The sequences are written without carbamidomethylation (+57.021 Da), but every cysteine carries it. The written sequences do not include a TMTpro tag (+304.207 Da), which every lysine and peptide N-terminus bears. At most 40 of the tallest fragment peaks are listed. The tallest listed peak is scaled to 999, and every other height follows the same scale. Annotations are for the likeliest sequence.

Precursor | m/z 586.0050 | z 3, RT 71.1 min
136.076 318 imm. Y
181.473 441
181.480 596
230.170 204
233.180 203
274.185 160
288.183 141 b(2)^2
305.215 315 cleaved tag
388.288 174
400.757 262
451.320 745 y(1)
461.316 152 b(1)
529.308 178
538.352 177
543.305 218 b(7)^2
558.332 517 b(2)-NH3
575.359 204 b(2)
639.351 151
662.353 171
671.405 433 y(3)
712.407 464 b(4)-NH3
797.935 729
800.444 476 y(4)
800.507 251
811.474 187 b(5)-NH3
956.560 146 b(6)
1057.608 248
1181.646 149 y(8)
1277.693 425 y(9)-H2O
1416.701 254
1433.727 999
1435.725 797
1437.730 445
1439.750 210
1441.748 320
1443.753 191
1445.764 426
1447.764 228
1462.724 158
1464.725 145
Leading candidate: RNPGVQEGYK (99%)
Calculated mass: 1754.9925 Da
Precursor mass error: +0.4 ppm
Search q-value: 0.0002
Organism: Mus musculus
Neutral mass: 1754.993 Da
Residues the ladder does not order: P3-Q6, G8-Y9

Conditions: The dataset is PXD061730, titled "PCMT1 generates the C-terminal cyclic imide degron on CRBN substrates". Species in the dataset: Homo sapiens and Mus musculus. Urea lysis, reduction and alkylation, methanol-chloroform precipitation, Lys-C/trypsin digestion, TMTpro 16-plex labelling, high-pH reverse-phase fractionation into 20 pooled fractions, LC-MS/MS on an Orbitrap Eclipse. Sample conditions: run type: fraction series; material: hippocampus; tmt channels: wild type and Crbn knockout mice (4 each); fraction: 10. The peptides result from digestion with trypsin. Which instrument and fragmentation? Orbitrap Eclipse and HCD.